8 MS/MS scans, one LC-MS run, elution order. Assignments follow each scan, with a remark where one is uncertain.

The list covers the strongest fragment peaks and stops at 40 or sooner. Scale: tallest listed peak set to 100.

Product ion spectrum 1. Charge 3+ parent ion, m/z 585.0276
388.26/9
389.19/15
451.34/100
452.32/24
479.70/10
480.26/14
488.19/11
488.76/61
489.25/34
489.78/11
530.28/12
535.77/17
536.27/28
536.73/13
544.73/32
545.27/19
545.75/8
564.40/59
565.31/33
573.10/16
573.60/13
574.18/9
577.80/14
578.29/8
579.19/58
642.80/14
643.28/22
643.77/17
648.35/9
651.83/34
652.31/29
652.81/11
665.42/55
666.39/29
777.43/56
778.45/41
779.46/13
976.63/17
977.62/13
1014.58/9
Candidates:
#1 NTK(tmtpro)EPTLTLK(tmtpro) (almost certain)
Protein: Spermatid perinuclear RNA-binding protein (STRBP, Q96SI9)
Fragment assignments: [(389.19, "b4(2+)"), (451.34, "y1"), (452.32, "y1+i"), (488.19, "b6(2+)"), (489.25, "y6(2+)"), (535.77, "b7-H2O(2+)"), (544.73, "b7(2+)"), (564.40, "y2"), (579.19, "p-H2O(3+)"), (648.35, "b3"), (651.83, "b9(2+)"), (665.42, "y3"), (666.39, "y3+i"), (777.43, "b4"), (976.63, "y6"), (977.62, "y6+i")]

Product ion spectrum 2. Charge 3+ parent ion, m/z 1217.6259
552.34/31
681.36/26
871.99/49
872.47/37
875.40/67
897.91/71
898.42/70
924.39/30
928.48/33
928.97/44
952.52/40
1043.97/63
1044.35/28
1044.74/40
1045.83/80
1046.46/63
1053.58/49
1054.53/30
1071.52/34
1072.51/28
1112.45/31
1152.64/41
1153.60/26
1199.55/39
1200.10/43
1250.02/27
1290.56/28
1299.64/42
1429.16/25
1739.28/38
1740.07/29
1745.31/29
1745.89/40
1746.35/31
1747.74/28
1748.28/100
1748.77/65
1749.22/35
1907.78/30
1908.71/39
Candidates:
#1 (tmtpro)-SC(cam)SGVEFSTSGSSNTDTGK(tmtpro)VTGTLETK(tmtpro) isolated at M+1 (more likely than not)
#2 (tmtpro)-SC(cam)SGVEFSTSGSSN(deam)TDTGK(tmtpro)VTGTLETK(tmtpro) (less likely)
Either deamidation, or the instrument picked a heavier isotope.
Protein: Non-selective voltage-gated ion channel VDAC2 (VDAC2, P45880)
Fragment assignments (first sequence): [(552.34, "y2"), (681.36, "y3"), (871.99, "y11(2+)"), (924.39, "b6"), (952.52, "y6"), (1053.58, "y7"), (1054.53, "y7+i"), (1071.52, "b7"), (1072.51, "b7+i"), (1152.64, "y8"), (1153.60, "y8+i"), (1250.02, "b19(2+)"), (1429.16, "b23(2+)"), (1907.78, "b16"), (1908.71, "b16+i")]

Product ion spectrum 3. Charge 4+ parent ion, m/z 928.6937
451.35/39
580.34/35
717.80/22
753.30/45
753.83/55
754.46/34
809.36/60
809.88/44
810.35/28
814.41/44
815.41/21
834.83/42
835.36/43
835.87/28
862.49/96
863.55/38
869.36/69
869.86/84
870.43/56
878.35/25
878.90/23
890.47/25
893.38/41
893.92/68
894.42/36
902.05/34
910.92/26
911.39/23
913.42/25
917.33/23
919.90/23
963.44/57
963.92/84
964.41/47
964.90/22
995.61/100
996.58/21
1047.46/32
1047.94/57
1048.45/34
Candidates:
#1 (tmtpro)-NSMHVDMADEAYSIGPAPSQQSYLSM(ox)EK(tmtpro) isolated at M+1 (more likely than not)
#2 (tmtpro)-N(deam)SMHVDMADEAYSIGPAPSQQSYLSM(ox)EK(tmtpro) (less likely)
Either deamidation, or the instrument picked a heavier isotope.
Protein: Methylcrotonoyl-CoA carboxylase subunit alpha, mitochondrial (MCCC1, Q96RQ3)
Fragment assignments (first sequence): [(451.35, "y1"), (580.34, "y2"), (717.80, "b10(2+) or y9(2+)"), (753.30, "b11(2+)"), (814.41, "y4"), (815.41, "y4+i"), (834.83, "b12(2+)"), (878.35, "b13(2+)"), (913.42, "y14-NH3(2+) or y14-H2O(2+)"), (963.92, "b15(2+)"), (1047.94, "b17(2+)")]

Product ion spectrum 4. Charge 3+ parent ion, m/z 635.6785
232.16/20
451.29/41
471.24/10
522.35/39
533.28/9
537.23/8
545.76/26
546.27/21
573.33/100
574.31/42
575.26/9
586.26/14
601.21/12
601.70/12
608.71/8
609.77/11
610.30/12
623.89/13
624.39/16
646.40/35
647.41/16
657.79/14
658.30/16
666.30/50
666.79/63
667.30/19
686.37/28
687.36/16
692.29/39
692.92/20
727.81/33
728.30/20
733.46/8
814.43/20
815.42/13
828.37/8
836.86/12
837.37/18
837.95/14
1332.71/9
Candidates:
#1 (tmtpro)-DLISNNEQLPMLGR isolated at M+1 (almost certain)
Protein: HLA class II histocompatibility antigen gamma chain (CD74, P04233)
Fragment assignments: [(232.16, "y2"), (533.28, "b2"), (545.76, "b7(2+)"), (573.33, "y5"), (574.31, "y5+i"), (586.26, "y10(2+)"), (610.30, "b8(2+)"), (646.40, "b3"), (647.41, "b3+i"), (666.79, "b9(2+)"), (686.37, "y6"), (687.36, "y6+i"), (733.46, "b4"), (814.43, "y7"), (815.42, "y7+i"), (837.37, "b12(2+)")]

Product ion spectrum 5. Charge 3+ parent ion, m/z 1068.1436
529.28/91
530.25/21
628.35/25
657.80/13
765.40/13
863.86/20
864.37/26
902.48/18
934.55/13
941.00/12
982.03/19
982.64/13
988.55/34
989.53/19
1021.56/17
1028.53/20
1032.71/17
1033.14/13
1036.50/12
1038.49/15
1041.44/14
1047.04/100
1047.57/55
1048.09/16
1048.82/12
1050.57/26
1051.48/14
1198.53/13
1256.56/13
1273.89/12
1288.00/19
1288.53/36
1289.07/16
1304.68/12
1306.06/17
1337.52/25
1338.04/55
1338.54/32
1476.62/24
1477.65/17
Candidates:
#1 (tmtpro)-MM(ox)YGVSPW(diox)GDSPIDFEDSAHVPC(cam)PR (less likely)
#2 (tmtpro)-M(ox)MYGVSPW(diox)GDSPIDFEDSAHVPC(cam)PR (less likely)
Localization is not certain.
Fragment assignments (first sequence): [(529.28, "y4"), (530.25, "y4+i"), (628.35, "y5"), (657.80, "y11(2+)"), (765.40, "y6"), (864.37, "y15(2+)"), (902.48, "b5"), (941.00, "y17-H2O(2+)"), (1021.56, "y9-NH3"), (1038.49, "y9"), (1288.53, "b20(2+)"), (1304.68, "b8"), (1338.04, "b21(2+)"), (1476.62, "b10"), (1477.65, "b10+i")]

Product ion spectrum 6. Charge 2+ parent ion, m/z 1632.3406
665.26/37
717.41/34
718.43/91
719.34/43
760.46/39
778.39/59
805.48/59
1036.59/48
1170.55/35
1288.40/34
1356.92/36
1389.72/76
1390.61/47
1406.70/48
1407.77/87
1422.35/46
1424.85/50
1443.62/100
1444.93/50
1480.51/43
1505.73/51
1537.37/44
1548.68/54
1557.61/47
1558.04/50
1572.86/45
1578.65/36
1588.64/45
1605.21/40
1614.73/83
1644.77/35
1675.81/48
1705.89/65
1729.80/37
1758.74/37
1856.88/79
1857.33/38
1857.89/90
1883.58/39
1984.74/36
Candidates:
#1 (tmtpro)-IC(cam)SIYTQSGENSLVQEGSEASPIGK(tmtpro) isolated at M+1 (highly likely)
Protein: Ribosomal biogenesis protein LAS1L (LAS1L, Q9Y4W2)
Fragment assignments: [(665.26, "b3"), (718.43, "y4"), (719.34, "y4+i"), (760.46, "b4-H2O"), (778.39, "b4"), (805.48, "y5"), (1170.55, "b7"), (1406.70, "y11"), (1443.62, "b10"), (1505.73, "y12"), (1557.61, "b11"), (1644.77, "b12"), (1705.89, "y14"), (1856.88, "b14")]

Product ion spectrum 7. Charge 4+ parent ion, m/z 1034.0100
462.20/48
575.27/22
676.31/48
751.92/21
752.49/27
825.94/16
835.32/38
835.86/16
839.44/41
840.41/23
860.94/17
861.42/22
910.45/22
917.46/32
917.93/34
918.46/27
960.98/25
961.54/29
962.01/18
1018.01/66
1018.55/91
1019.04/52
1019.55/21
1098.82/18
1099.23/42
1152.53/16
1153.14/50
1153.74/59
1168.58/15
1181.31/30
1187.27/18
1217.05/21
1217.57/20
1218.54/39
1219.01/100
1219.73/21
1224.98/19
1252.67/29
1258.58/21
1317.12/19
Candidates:
#1 (tmtpro)-AM(ox)ASIN(deam)ERPVIFALSNPTAQAEC(cam)TAEEAYTLTEGR (less likely)
#2 (tmtpro)-AM(ox)ASINERPVIFALSNPTAQAEC(cam)TAEEAYTLTEGR isolated at M+1 (less likely)
#3 (tmtpro)-AM(ox)ASINERPVIFALSN(deam)PTAQAEC(cam)TAEEAYTLTEGR (less likely)
#4 (tmtpro)-AM(ox)ASINERPVIFALSNPTAQ(deam)AEC(cam)TAEEAYTLTEGR (less likely)
Fragment assignments (first sequence): [(462.20, "y4"), (575.27, "y5"), (676.31, "y6"), (752.49, "b11(2+)"), (825.94, "b12(2+)"), (839.44, "y7"), (840.41, "y7+i"), (861.42, "b13(2+)"), (910.45, "y8"), (917.93, "b14(2+)"), (961.54, "b15(2+)"), (1018.55, "b16(2+)"), (1153.14, "b19(2+)"), (1168.58, "y10"), (1217.05, "b20(2+)"), (1252.67, "b21(2+)"), (1317.12, "b22(2+)")]

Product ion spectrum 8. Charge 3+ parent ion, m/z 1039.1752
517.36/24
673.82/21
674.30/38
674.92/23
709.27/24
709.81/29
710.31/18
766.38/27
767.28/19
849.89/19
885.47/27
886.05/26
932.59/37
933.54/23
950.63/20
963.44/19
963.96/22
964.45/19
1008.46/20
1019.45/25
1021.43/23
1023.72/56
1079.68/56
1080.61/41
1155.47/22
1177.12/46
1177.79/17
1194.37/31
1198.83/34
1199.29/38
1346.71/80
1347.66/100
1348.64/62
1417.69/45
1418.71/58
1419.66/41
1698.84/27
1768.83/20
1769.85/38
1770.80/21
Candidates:
#1 (tmtpro)-LVATDGAFSMDGDIAPLQEIC(cam)C(cam)LASR isolated at M+1 (about even)
#2 (tmtpro)-LVATDGAFSMDGDIAPLQ(deam)EIC(cam)C(cam)LASR (less likely)
Either deamidation, or the instrument picked a heavier isotope.
Fragment assignments (first sequence): [(517.36, "b2"), (673.82, "y11(2+)"), (709.27, "y12(2+)"), (766.38, "y6"), (849.89, "b14(2+)"), (932.59, "b7"), (1008.46, "y8"), (1079.68, "b8"), (1080.61, "b8+i"), (1346.71, "y11"), (1417.69, "y12"), (1768.83, "b15")]

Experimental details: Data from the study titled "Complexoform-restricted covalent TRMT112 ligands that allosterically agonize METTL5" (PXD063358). The sample material stems from Homo sapiens. Ramos cells treated with competitors (50 µM, 3 h) then alkyne probes (10 µM, 1 h); lysate click-conjugated to biotin-azide, streptavidin-enriched, on-bead trypsin digest, TMT labelled, fractionated; C18 nanoLC, Orbitrap MS3-based TMT quantification. Digested with trypsin. Peptides were fragmented with CID. The fragment scans are low resolution (about ±0.5 m/z).